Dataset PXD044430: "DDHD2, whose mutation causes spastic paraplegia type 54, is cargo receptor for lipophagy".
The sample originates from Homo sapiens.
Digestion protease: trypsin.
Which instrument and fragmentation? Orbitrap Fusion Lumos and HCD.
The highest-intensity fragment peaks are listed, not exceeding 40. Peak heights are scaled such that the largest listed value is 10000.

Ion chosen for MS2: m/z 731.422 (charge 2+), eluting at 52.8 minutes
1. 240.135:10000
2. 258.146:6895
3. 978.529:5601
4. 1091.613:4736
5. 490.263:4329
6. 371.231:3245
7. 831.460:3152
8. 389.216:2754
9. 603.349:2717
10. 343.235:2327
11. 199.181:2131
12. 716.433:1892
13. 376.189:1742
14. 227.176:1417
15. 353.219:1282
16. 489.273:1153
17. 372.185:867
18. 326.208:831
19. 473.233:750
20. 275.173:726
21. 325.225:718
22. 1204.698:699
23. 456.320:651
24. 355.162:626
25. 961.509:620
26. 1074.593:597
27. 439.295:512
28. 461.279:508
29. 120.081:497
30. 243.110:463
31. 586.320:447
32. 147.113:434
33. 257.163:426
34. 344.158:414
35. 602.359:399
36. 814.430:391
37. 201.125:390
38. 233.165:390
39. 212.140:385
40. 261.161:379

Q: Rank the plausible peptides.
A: GSLILFDILTNQK [0.99]

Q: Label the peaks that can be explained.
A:
imm F: 120.081
y1: 147.113
LI-CO internal: 199.181
SL internal: 201.125
LI internal: 227.176
LF-CO internal: 233.165
b3-H2O: 240.135
NQ internal: 243.110
y2-H2O: 257.163
b3: 258.146
LF internal: 261.161
y2: 275.173
a4: 343.235
TNQ internal: 344.158
b4-H2O: 353.219
b4: 371.231
LFD internal: 376.189
y3: 389.216
y4-NH3: 473.233
ILFD internal: 489.273
y4: 490.263
y5-NH3: 586.320
y5: 603.349
y6: 716.433
y7-NH3: 814.430
y7: 831.460
y8-NH3: 961.509
y8: 978.529
y9-NH3: 1074.593
y9: 1091.613
y10: 1204.698

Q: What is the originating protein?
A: Triacylglycerol hydrolase DDHD2 (DDHD2, O94830), residues 353 to 365.

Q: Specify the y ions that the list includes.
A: y1, y2, y3, y4, y5, y6, y7, y8, y9 and y10.

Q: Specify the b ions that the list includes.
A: b3 and b4.

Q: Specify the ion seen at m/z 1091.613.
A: At m/z 1091.613: y9, corresponding to the last 9 residues (LFDILTNQK), charge 1+.